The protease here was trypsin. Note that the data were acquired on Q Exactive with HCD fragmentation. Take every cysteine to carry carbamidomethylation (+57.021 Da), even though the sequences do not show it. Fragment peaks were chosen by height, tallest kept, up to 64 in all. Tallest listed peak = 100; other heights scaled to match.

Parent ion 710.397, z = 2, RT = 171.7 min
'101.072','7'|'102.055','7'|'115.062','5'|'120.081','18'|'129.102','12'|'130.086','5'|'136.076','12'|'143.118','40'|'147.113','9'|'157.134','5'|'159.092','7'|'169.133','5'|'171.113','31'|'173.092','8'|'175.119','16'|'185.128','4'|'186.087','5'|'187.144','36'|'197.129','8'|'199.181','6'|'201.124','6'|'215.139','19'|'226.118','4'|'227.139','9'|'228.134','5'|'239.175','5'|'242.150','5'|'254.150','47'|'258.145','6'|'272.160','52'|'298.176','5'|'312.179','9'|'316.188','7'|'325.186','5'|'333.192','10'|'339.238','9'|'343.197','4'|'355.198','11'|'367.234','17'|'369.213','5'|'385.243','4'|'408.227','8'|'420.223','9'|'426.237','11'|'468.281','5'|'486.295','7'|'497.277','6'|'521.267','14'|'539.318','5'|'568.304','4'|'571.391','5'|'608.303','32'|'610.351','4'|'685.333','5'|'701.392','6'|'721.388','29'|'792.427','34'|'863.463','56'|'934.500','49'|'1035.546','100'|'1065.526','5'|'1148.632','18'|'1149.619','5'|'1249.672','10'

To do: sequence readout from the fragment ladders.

A precursor at m/z 710.397 with charge 2+ means a neutral mass of 1418.779 Da.

y series, read from the C-terminus, beginning at water plus a proton (19.018):
y1 147.113: +128.095 = K
y2 333.192: +186.079 = W
y3 420.223: +87.031 = S
y4 521.267: +101.044 = T
y5 608.303: +87.036 = S
y6 721.388: +113.085 = L/I
y7 792.427: +71.039 = A
y8 863.463: +71.036 = A
y9 934.500: +71.037 = A
y10 1035.546: +101.046 = T
y11 1148.632: +113.086 = L/I
y12 1249.672: +101.040 = T
From the last y ion to the intact peptide (MH+): 170.11 = possibly A + V, or G + L/I (order not shown)

b ions in order from the N-terminus, measured from a proton (1.007):
b2 171.113: +170.106 = possibly A + V, or G + L/I (order not shown)
b3 272.160: +101.047 = T
b4 385.243: +113.083 = L/I
b5 486.295: +101.052 = T

From these steps alone: (170.106 Da)TLTAAALSTSWK. I and L are not distinguished.

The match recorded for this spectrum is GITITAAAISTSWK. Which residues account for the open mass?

170.106 = GI (calculated 170.106)
Whole peptide: calculated 1418.777 Da, measured 1418.779.

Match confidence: 0.99
Peak annotations: 129.10 y1-H2O | 130.09 y1-NH3 | 143.12 a2 | 147.11 y1 | 157.13 int. AI-CO | 159.09 W immonium | 171.11 b2 | 173.09 int. TA | 185.13 int. AI | 187.14 int. IT-CO | 197.13 int. IT-H2O | 201.12 int. IS | 215.14 int. IT | 254.15 b3-H2O | 272.16 b3 | 298.18 int. TIT-H2O | 316.19 int. TIT | 333.19 y2 | 343.20 int. AAIS | 367.23 b4-H2O | 385.24 b4 | 420.22 y3 | 468.28 b5-H2O | 486.30 b5 | 521.27 y4 | 539.32 b6-H2O | 608.30 y5 | 610.35 b7-H2O | 701.39 precursor-H2O 2+ | 721.39 y6 | 792.43 y7 | 863.46 y8 | 934.50 y9 | 1035.55 y10 | 1148.63 y11 | 1249.67 y12